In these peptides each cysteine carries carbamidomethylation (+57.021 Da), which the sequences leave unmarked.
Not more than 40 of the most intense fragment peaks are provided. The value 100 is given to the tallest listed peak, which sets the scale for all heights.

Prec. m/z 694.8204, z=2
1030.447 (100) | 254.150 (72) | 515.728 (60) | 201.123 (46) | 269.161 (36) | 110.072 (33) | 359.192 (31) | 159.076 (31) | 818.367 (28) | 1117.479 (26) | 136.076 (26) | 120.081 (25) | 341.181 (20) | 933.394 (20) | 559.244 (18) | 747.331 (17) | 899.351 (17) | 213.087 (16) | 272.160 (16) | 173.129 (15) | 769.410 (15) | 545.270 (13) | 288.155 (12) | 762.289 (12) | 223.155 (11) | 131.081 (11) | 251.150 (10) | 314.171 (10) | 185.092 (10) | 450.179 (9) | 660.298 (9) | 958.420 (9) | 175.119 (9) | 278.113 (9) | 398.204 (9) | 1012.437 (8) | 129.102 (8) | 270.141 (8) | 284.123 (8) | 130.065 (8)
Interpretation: ASLSPDASDFEHI [high]
Mods: none
Theoretical neutral mass: 1387.6256 Da
Mass error: +0.5 ppm
Intensity explained: 82%
Backbone bonds with an ion: 10 of 12
Protein's organism: Homo sapiens
Measured neutral mass: 1387.626 Da
Residues the ladder does not order: A1-S2, H12-I13
Annotated peaks: 110.072 imm. H; 120.081 imm. F; 131.081 a2; 159.076 b2; 173.129 internal SL-CO; 185.092 internal SP; 201.123 internal SL; 213.087 internal PD; 251.150 y2-H2O; 254.150 b3-H2O; 269.161 y2; 272.160 b3; 284.123 internal PDA; 288.155 internal SLS; 341.181 b4-H2O; 359.192 b4; 398.204 y3; 515.728 y9^2+; 545.270 y4; 559.244 y10^2+; 660.298 y5; 747.331 y6; 818.367 y7; 933.394 y8; 1012.437 y9-H2O; 1030.447 y9; 1117.479 y10

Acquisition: Derived from Homo sapiens. Sample details: material: peripheral blood mononuclear cell nuclear extract; treatment: none (nuclear proteome); extract: nuclear extract, FASP digest; method: label-free, SAX fractionation; fraction: SAX pH 3. Fragmentation: HCD.